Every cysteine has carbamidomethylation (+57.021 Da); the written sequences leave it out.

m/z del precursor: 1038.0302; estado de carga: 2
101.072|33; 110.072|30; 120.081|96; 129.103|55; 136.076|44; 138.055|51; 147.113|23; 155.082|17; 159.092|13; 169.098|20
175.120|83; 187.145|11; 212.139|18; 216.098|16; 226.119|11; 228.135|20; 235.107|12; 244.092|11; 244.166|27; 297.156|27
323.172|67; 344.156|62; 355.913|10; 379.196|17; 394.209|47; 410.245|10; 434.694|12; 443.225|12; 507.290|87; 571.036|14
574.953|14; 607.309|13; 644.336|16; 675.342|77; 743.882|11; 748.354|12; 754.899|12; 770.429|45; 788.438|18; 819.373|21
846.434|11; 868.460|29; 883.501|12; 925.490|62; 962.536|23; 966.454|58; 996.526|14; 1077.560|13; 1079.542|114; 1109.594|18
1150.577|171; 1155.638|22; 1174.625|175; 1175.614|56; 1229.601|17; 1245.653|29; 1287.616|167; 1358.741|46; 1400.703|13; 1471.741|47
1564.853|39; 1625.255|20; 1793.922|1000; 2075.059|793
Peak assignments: [(101.072, "imm(Q)"), (110.072, "imm(H)"), (120.081, "imm(F)"), (175.120, "y1"), (226.119, "internal PQ"), (297.156, "internal PQA"), (323.172, "internal PPQ"), (379.196, "b4"), (394.209, "internal PPQA"), (507.290, "internal PPQAL"), (675.342, "b7"), (748.354, "y6"), (770.429, "b8-H2O"), (788.438, "b8"), (819.373, "y7"), (925.490, "b9"), (966.454, "y8"), (996.526, "b10"), (1079.542, "y9"), (1109.594, "b11"), (1150.577, "y10"), (1287.616, "y11"), (1400.703, "y12"), (1471.741, "y13"), (1793.922, "y16"), (2075.059, "parent")]
Best hit: (-17.03)-QGIPPQALHALFAEESVER (confident)
Chemical formula: C93H143N25O29
Theoretical neutral mass: 2074.0484 Da
Precursor mass error: -1.2 ppm
Intensity explained: 75%
Bonds covered: 11 of 18
Protein: Flagellar attachment zone protein 1 conserved domain-containing protein (TB927.1.4310, Q4GYE7)
Residues: 1354-1372
Taxon: Trypanosoma brucei
Order not shown by the fragments: Q1-I3, P5-Q6, E14-E18

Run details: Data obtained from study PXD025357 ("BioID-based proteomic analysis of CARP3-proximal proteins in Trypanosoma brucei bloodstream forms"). Source organism: Trypanosoma brucei. Protein digestion was performed with trypsin. The measurements were made on Q Exactive. These are deconvoluted peaks, so an ion of higher charge, the precursor included, can appear at its 1+ m/z.